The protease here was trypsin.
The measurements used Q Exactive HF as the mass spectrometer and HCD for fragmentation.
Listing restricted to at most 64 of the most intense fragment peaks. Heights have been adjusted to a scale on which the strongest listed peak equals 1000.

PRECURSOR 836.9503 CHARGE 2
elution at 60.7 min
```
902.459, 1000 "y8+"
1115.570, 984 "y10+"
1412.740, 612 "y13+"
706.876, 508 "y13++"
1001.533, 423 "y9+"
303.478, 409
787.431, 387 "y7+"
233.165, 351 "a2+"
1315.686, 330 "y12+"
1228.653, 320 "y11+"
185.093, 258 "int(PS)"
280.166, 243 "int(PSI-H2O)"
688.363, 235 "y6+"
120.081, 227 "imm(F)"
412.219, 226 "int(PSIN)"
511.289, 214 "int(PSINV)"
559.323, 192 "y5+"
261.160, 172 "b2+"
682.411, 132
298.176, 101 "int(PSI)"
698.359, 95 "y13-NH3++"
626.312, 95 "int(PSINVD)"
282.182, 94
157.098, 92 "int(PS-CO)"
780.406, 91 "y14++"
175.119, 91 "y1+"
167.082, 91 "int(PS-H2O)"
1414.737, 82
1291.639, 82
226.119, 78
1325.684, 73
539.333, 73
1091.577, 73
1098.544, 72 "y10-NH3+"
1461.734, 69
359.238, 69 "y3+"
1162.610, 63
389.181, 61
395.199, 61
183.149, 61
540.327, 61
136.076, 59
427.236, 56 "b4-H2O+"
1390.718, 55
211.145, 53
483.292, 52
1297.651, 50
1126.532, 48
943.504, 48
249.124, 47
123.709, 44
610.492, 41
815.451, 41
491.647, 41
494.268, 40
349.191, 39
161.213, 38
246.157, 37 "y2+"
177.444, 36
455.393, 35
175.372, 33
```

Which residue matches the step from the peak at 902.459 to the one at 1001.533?
Delta = 99.074; match: valine (V) (residue mass 99.068).

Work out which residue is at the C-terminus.
R = arginine.

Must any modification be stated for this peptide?
No modifications to list.

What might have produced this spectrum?
LFPSINVDVEAELAR
Match confidence: 99%

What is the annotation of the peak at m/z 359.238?
The signal at m/z 359.238 is annotated y3+: the last 3 residues (LAR), charge 1+.

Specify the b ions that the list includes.
b2.

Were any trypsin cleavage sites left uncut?
The peptide contains none.